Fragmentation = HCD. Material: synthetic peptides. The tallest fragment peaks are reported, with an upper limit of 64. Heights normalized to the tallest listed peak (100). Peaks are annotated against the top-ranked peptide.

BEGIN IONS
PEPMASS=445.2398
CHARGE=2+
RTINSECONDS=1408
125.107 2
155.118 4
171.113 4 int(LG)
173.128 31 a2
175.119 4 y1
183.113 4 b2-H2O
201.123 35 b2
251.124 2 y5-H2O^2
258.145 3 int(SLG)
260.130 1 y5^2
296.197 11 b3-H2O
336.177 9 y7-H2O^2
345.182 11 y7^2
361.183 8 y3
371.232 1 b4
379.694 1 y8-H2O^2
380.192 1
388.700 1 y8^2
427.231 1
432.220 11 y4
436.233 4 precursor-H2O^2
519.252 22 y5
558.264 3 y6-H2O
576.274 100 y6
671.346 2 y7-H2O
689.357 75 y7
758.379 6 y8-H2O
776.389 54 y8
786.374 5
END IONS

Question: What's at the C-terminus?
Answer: Arginine, i.e. R.

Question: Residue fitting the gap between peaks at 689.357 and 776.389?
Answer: Measured gap 87.032 versus residue mass 87.032: a match to serine (S).

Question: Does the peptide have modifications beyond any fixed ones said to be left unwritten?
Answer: No modifications to list.

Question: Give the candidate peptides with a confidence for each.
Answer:
1. LSLGSAGER (99%)

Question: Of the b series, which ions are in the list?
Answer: b2 and b4.

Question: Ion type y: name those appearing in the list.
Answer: y1, y3, y4, y5, y6, y7 and y8.